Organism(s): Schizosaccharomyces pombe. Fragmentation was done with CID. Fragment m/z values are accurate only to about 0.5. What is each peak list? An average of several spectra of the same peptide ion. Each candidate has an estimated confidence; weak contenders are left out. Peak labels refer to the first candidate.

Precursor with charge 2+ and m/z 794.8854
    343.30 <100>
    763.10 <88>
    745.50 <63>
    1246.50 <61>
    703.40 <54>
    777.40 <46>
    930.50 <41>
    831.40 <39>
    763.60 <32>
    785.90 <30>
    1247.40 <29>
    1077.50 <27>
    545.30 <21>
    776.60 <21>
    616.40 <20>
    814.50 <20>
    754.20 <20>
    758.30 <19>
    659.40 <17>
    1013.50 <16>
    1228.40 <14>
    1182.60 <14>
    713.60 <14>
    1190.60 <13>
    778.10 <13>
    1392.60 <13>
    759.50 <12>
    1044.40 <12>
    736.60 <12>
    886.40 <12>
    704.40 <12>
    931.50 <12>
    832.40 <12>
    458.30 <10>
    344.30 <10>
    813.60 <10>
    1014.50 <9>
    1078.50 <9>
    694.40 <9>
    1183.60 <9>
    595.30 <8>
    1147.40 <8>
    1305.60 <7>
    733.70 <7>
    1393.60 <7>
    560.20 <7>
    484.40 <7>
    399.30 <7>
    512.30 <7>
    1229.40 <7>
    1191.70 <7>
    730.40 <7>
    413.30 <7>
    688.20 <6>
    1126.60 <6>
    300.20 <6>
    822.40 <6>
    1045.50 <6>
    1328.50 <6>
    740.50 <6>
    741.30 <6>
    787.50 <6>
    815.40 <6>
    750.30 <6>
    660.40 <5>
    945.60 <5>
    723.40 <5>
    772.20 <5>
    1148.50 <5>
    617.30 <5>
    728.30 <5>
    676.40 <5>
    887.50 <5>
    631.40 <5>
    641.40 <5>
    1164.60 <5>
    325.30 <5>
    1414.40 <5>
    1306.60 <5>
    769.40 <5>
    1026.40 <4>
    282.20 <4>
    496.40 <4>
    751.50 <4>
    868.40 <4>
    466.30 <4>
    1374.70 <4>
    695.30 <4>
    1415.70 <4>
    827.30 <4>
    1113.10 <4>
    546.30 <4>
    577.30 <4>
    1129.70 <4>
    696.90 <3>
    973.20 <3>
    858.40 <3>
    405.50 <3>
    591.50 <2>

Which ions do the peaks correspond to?
  343.30 y(3) +PAR
  458.30 y(4) +D
  545.30 y(5) +S
  616.40 y(6) +A
  703.40 y(7) +S
  831.40 y(8) +Q
  930.50 y(9) +V
  1077.50 y(10) +M[+15.9949]
  1190.60 y(11) +L
  1305.60 y(12) +D
  1392.60 y(13) +S
  696.90 y(13)++
  745.50 y(14)++ +P
  399.30 b(4)
  512.30 b(5) +L
  659.40 b(6) +M[+15.9949]
  758.30 b(7) +V
  886.40 b(8) +Q
  1044.40 b(10) +SA
  1246.50 b(12) +SD
  325.30 y(3)-H2O
  1374.70 y(13)-H2O
  736.60 y(14)-H2O++
  641.40 b(6)-H2O
  868.40 b(8)-H2O
  484.40 a(5)
  631.40 a(6)
  730.40 a(7)
  785.90 precursor-H2O++
  546.30 y(5) isotope
  617.30 y(6) isotope
  660.40 b(6) isotope
  704.40 y(7) isotope
  832.40 y(8) isotope
  887.50 b(8) isotope
  931.50 y(9) isotope
  1045.50 b(10) isotope
  1078.50 y(10) isotope
  1191.70 y(11) isotope
  1247.40 b(12) isotope
  1306.60 y(12) isotope
  1393.60 y(13) isotope

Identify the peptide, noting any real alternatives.
VPSDLM[+15.9949]VQSASDPAR, 99%